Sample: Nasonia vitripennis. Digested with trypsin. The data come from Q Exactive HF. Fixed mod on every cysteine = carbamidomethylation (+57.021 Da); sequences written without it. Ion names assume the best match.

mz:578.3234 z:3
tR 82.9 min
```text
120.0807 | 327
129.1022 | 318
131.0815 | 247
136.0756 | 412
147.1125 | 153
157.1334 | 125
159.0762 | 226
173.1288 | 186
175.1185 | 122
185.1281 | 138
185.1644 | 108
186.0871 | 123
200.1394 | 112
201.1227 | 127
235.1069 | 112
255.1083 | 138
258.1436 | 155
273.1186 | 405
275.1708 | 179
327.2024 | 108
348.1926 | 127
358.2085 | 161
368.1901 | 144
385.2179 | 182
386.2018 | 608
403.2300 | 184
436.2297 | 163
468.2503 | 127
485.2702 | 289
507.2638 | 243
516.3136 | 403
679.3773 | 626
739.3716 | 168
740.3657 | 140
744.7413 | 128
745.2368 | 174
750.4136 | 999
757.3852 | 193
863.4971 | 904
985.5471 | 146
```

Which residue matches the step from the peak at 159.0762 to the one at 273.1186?
Observed difference: 114.0424. Matching residue: asparagine (N). Residue mass: 114.0429.

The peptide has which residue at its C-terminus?
That is lysine (K).

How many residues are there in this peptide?
Length: 16 residues.

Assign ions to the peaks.
y1-H2O = 129.10; a2 = 131.08; Y immonium = 136.08; y1 = 147.11; int(IA-CO) = 157.13; b2 = 159.08; int(SI-CO) = 173.13; int(IA) = 185.13; int(AN) = 186.09; int(SI) = 201.12; int(AY) = 235.11; b3-H2O = 255.11; y2-NH3 = 258.14; b3 = 273.12; y2 = 275.17; int(NLV) = 327.20; int(IAY) = 348.19; a4 = 358.21; b4-H2O = 368.19; y3-H2O = 385.22; b4 = 386.20; y3 = 403.23; b5 = 485.27; y4 = 516.31; y5 = 679.38; b8-H2O = 739.37; y6 = 750.41; b8 = 757.39; y7 = 863.50

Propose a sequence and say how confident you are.
SANLVGQSIIAYLQQK
Conf.: high, 99%
Close rivals: none

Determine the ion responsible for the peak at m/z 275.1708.
The peak at m/z 275.1708 comes from y2, that is, the last 2 residues (QK), charge 1+.

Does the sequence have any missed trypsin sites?
Missed cleavages: none.

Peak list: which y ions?
y1, y2, y3, y4, y5, y6 and y7.